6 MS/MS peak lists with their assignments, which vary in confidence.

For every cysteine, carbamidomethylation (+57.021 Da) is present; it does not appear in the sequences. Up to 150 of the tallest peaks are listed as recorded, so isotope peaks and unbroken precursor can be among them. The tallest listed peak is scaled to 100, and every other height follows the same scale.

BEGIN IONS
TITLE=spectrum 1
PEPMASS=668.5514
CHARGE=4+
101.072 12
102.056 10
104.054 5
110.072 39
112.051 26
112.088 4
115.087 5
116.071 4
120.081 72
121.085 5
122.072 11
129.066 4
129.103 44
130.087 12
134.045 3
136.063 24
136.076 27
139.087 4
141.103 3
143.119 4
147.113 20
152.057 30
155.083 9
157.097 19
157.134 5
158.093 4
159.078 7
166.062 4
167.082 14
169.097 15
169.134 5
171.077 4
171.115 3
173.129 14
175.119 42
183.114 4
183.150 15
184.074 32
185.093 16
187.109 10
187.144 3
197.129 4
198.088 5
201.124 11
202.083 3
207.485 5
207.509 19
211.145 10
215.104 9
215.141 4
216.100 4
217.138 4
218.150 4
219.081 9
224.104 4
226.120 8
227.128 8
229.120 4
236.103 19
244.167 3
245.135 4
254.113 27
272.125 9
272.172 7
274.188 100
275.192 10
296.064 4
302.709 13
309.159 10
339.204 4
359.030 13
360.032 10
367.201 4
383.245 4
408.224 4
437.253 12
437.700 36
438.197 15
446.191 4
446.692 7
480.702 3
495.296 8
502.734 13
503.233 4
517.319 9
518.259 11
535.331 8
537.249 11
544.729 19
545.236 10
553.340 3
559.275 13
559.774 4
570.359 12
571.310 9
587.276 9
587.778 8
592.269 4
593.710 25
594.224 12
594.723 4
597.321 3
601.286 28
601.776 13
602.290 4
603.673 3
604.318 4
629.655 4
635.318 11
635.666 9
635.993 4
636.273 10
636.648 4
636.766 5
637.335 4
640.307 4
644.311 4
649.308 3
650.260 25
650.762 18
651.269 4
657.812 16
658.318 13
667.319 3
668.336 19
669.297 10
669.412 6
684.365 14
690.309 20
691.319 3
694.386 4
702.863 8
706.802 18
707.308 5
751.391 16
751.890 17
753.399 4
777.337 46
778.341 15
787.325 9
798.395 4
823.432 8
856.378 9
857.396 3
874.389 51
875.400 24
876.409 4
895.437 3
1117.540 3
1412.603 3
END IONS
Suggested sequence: no reliable match

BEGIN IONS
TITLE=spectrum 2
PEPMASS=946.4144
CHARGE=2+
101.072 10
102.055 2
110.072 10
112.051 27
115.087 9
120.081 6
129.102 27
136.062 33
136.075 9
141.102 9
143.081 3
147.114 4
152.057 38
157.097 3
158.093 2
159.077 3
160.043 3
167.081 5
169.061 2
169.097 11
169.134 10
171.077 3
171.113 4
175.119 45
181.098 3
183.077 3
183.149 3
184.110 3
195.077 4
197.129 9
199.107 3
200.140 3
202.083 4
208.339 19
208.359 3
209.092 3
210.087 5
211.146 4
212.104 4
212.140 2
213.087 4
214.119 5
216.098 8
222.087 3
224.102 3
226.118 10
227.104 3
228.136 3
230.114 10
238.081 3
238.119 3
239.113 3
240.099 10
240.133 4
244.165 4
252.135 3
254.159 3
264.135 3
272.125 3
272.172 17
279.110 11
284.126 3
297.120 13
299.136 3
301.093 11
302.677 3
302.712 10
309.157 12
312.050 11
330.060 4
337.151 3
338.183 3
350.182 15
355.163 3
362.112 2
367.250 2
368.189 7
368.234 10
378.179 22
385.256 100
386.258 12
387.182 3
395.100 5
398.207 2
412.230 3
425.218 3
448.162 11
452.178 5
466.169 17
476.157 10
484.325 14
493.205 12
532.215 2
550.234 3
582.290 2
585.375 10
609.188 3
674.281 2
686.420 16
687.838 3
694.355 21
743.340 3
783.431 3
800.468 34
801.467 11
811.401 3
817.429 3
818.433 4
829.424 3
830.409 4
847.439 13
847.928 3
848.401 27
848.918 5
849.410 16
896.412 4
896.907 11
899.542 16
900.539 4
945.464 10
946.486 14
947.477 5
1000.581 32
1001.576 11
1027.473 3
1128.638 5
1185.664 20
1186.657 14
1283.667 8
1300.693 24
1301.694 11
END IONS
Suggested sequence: S[+79.9663]ST[+79.9663]GVDGQTVNTTVPIR [uncertain]; else S[+79.9663]S[+79.9663]TGVDGQTVNTTVPIR [uncertain]; else SS[+79.9663]T[+79.9663]GVDGQTVNTTVPIR [outside chance]
Localization is not certain.
Peaks accounted for for the leading candidate: {"101.072": "imm(Q)", "158.093": "y1-17", "175.119": "y1", "272.125": "internal-GVD", "367.250": "y3-18", "368.234": "y3-17", "385.256": "y3", "386.258": "y3 isotope", "395.100": "b4-98", "484.325": "y4", "585.375": "y5", "609.188": "b6-98", "686.420": "y6", "783.431": "y7-17", "800.468": "y7", "801.467": "y7 isotope", "899.542": "y8", "900.539": "y8 isotope", "1000.581": "y9", "1001.576": "y9 isotope", "1128.638": "y10", "1185.664": "y11", "1186.657": "y11 isotope", "1283.667": "y12-17", "1300.693": "y12", "1301.694": "y12 isotope"}

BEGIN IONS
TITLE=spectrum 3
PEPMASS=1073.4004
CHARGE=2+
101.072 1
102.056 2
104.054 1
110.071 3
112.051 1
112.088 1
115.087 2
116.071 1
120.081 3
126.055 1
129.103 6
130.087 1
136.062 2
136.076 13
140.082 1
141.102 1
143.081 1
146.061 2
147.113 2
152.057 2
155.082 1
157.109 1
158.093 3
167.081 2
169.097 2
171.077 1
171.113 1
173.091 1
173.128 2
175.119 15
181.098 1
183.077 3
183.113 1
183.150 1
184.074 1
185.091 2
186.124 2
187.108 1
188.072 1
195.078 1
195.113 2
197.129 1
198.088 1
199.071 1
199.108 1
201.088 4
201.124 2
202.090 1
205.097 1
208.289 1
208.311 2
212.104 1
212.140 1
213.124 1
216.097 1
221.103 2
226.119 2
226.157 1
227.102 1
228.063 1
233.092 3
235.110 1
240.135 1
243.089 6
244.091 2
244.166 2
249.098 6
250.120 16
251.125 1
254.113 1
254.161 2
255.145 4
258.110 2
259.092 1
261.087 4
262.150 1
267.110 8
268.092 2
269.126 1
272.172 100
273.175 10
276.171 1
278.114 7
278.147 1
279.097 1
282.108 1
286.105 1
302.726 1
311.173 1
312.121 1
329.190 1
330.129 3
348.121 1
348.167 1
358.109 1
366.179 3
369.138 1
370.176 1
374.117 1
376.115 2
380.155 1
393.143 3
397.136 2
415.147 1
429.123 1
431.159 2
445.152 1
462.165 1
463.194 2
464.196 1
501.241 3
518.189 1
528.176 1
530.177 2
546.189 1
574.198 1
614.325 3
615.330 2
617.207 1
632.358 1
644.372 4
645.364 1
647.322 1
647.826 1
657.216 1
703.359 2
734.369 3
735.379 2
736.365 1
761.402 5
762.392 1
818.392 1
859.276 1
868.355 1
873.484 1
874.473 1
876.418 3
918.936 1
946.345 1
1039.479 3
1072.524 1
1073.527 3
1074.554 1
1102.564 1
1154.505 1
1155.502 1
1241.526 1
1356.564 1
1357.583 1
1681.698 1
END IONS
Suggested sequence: NYDSTEDS[+79.9663]DYDFINDPR [uncertain]; else NYDS[+79.9663]TEDSDYDFINDPR [outside chance]; else NYDST[+79.9663]EDSDYDFINDPR [outside chance]
Localization is not certain.
Peaks accounted for for the leading candidate: {"102.056": "imm(E)", "112.088": "imm(R-17)", "120.081": "imm(F)", "136.076": "imm(Y)", "157.109": "y1-18", "158.093": "y1-17", "175.119": "y1", "250.120": "a2", "251.125": "a2 isotope", "254.161": "y2-18", "255.145": "y2-17", "261.087": "b2-17", "272.172": "y2", "273.175": "y2 isotope", "278.114": "b2", "279.097": "internal-YD", "370.176": "y3-17", "376.115": "b3-17", "393.143": "b3", "462.165": "b4-18", "501.241": "y4", "614.325": "y5", "615.330": "y5 isotope", "761.402": "y6", "762.392": "y6 isotope", "876.418": "y7", "1039.479": "y8", "1154.505": "y9", "1155.502": "y9 isotope"}

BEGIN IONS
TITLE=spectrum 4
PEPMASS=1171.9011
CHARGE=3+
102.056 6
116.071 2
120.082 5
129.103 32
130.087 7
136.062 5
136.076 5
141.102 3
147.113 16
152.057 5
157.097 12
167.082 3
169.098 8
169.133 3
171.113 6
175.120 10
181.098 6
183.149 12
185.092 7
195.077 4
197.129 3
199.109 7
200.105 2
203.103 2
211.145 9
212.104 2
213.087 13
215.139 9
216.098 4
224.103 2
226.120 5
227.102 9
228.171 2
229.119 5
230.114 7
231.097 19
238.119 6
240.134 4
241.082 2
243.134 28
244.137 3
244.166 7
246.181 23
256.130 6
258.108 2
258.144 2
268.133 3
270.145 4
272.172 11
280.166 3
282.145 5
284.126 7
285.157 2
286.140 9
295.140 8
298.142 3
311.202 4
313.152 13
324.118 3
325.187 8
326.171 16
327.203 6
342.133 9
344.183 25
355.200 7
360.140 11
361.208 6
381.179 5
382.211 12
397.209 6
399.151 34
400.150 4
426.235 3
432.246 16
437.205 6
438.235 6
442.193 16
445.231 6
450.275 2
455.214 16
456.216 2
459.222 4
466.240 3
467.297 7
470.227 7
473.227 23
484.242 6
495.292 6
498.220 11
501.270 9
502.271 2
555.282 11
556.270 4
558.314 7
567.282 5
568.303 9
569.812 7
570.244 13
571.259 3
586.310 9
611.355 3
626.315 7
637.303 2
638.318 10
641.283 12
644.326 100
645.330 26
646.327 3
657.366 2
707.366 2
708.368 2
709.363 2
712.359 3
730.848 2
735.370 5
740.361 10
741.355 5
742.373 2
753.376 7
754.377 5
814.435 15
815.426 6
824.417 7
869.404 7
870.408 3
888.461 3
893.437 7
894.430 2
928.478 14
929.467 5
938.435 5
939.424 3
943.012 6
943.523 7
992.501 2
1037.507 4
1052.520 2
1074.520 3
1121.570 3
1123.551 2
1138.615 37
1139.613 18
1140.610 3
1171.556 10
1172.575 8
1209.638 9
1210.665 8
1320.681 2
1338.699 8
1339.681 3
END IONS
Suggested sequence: no confident match

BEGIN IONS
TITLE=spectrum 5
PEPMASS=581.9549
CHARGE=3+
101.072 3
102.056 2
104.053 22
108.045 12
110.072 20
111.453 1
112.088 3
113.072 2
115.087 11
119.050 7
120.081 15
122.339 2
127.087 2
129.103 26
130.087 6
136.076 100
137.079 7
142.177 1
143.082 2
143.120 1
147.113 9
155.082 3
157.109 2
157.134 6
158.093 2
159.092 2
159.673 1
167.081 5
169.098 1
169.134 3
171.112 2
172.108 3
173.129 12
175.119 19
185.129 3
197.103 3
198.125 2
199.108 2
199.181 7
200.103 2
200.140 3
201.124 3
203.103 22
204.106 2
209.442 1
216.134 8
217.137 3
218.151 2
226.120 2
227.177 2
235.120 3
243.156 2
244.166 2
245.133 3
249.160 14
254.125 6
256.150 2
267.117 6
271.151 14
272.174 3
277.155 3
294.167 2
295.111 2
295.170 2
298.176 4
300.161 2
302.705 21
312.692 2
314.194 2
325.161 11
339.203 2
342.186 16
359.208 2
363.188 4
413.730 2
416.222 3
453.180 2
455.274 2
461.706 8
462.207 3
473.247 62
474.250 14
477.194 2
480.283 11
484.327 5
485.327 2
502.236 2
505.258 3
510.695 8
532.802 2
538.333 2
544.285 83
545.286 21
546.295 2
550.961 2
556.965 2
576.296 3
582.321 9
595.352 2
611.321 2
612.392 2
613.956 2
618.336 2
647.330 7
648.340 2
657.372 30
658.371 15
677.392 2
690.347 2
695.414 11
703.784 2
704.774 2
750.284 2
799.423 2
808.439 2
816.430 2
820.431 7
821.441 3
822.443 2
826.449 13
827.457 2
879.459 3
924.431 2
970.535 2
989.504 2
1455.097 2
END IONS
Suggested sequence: SKS[+79.9663]PSLLMYLAGGRPS [uncertain]; else SKSPS[+79.9663]LLMYLAGGRPS [outside chance]
Localization is not certain.
Peaks accounted for for the leading candidate: {"104.053": "imm(M)", "112.088": "imm(R-17)", "136.076": "imm(Y)", "137.079": "imm(Y) isotope", "143.082": "b3-98^2", "157.134": "internal-LA-28", "173.129": "internal-SL-28", "185.129": "internal-LA", "198.125": "b2-18", "199.108": "b2-17", "199.181": "internal-LL-28", "200.103": "y4-17^2", "201.124": "internal-SL", "203.103": "y2", "204.106": "y2 isotope", "216.134": "b2", "217.137": "internal-LM-28", "227.177": "internal-LL", "235.120": "b5-98^2", "245.133": "internal-LM", "249.160": "internal-YL-28", "267.117": "internal-MY-28", "271.151": "internal-GGR", "277.155": "internal-YL", "295.111": "internal-MY", "298.176": "internal-PSL", "342.186": "internal-AGGR", "359.208": "y3", "413.730": "b8-98^2", "416.222": "y4", "473.247": "y5", "474.250": "y5 isotope", "544.285": "y6", "545.286": "y6 isotope", "546.295": "y6 2nd isotope", "657.372": "y7", "658.371": "y7 isotope", "695.414": "b7-98", "820.431": "y8", "821.441": "y8 isotope", "822.443": "y8 2nd isotope", "826.449": "b8-98", "827.457": "b8-98 isotope", "924.431": "b8", "989.504": "b9-98"}

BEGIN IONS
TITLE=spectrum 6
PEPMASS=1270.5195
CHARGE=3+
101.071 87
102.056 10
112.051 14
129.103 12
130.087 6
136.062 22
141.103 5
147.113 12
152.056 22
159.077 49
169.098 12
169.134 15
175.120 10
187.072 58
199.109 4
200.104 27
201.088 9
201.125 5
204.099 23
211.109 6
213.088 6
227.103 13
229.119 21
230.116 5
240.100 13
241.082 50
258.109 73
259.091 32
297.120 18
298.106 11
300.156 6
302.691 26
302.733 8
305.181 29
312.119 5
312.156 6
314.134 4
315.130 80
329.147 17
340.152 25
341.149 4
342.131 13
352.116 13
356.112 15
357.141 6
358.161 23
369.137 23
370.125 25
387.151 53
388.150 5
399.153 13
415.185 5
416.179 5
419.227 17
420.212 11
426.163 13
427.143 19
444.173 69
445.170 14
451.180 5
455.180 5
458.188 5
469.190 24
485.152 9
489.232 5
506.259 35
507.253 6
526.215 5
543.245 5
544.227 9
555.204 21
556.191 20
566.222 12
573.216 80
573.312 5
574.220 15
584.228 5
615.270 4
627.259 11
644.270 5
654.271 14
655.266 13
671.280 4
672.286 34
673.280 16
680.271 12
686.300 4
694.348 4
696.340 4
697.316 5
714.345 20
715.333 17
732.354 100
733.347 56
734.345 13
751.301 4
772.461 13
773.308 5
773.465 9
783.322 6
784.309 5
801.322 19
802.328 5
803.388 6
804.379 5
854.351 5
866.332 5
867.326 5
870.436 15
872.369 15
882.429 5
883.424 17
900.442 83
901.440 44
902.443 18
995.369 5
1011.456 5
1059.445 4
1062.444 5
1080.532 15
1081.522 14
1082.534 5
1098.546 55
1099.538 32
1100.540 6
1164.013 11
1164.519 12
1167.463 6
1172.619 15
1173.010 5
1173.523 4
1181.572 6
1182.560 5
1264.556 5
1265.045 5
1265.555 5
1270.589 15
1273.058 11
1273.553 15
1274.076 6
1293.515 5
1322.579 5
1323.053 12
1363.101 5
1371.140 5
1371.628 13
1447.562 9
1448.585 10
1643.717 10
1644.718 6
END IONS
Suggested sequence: not identified

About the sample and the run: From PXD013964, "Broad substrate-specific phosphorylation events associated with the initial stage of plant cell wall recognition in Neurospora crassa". This sample is of Neurospora crassa origin. Run on Q Exactive.